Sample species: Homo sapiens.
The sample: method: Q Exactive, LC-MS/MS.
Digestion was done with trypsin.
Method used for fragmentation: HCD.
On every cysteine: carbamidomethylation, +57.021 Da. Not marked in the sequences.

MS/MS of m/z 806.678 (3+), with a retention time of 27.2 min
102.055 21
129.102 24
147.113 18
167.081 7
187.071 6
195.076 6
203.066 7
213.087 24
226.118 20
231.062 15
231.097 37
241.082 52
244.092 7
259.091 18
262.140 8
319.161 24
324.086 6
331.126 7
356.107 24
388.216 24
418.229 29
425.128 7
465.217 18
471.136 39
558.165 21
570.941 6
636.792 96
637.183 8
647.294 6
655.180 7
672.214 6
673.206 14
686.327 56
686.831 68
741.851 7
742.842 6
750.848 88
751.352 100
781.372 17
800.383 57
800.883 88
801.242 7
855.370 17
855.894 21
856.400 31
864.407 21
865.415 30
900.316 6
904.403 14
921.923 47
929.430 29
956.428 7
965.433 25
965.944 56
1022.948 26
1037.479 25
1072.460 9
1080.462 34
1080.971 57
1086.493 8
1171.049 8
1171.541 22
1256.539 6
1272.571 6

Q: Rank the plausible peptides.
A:
1. EEDDSDQVEVPRDQENDVGDK	99%

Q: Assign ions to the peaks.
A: {"a1": 102.055, "y1-H2O": 129.102, "y1": 147.113, "internal-DS": 203.066, "internal-DD": 231.062, "a2": 231.097, "b2-H2O": 241.082, "internal-DQ": 244.092, "b2": 259.091, "y2": 262.140, "y3": 319.161, "internal-SDQ": 331.126, "b3-H2O": 356.107, "y4": 418.229, "b4-H2O": 471.136, "b5-H2O": 558.165, "y11²⁺": 636.792, "y6": 647.294, "b6-H2O": 673.206, "y12²⁺": 686.327, "y12²⁺ iso1": 686.831, "y13-H2O²⁺": 741.851, "y13²⁺": 750.848, "y13²⁺ iso1": 751.352, "y14²⁺": 800.383, "y14²⁺ iso1": 800.883, "b7-H2O": 801.242, "y15-NH3²⁺": 855.894, "y15-NH3²⁺ iso1": 856.400, "y15²⁺": 864.407, "b8-H2O": 900.316, "y8": 904.403, "y16²⁺": 921.923, "y17-H2O²⁺": 956.428, "y17²⁺": 965.433, "y18²⁺": 1022.948, "y19²⁺": 1080.462, "y19²⁺ iso1": 1080.971, "y11": 1272.571}

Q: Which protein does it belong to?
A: G patch domain-containing protein 1 (GPATCH1, Q9BRR8), residues 574 to 594.